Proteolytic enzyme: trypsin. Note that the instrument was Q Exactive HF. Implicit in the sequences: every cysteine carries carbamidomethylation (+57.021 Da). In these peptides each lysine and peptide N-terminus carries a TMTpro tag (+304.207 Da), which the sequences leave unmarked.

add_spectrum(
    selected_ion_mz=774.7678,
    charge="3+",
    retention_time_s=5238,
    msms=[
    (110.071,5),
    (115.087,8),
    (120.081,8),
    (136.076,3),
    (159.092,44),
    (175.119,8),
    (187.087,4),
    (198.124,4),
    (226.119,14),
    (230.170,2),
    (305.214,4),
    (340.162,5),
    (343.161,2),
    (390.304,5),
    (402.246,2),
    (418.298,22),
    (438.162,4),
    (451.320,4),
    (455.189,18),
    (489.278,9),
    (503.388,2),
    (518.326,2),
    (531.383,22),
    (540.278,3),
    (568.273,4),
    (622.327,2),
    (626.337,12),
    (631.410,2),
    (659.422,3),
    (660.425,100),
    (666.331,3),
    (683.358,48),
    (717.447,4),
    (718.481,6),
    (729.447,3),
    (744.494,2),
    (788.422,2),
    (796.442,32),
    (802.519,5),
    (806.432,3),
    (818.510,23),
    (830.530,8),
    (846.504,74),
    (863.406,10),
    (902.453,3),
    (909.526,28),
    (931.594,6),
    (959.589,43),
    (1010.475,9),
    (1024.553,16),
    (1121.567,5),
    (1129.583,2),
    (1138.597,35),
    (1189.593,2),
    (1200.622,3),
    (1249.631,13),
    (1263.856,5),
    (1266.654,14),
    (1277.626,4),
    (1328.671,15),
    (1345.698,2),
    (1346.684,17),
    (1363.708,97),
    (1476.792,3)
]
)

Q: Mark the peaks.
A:
ion	m/z
imm. H	110.071
imm. W	159.092
y1	175.119
internal-PQ-28	198.124
internal-PQ	226.119
whole tag	305.214
internal-PQN	340.162
internal-NDL	343.161
a1	390.304
y3	402.246
b1	418.298
internal-PQND	455.189
y4	489.278
a2	503.388
b2	531.383
internal-PQNDL	568.273
y5	626.337
b3	660.425
y6-17	666.331
y6	683.358
y7	796.442
a4	818.510
b4	846.504
y8	909.526
a5	931.594
b5	959.589
y9	1024.553
y10-17	1121.567
y10	1138.597
y11-17	1249.631
y11	1266.654
y12-18	1345.698
y12-17	1346.684
y12	1363.708
y13	1476.792

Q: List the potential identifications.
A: LIEWLPQNDLLGHSNIR
Chance of being right: 99%
Other candidates: n/a

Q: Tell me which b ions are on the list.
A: b1, b2, b3, b4 and b5.

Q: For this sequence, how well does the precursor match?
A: Theoretical m/z = 774.7678, thus error = 0.0 ppm.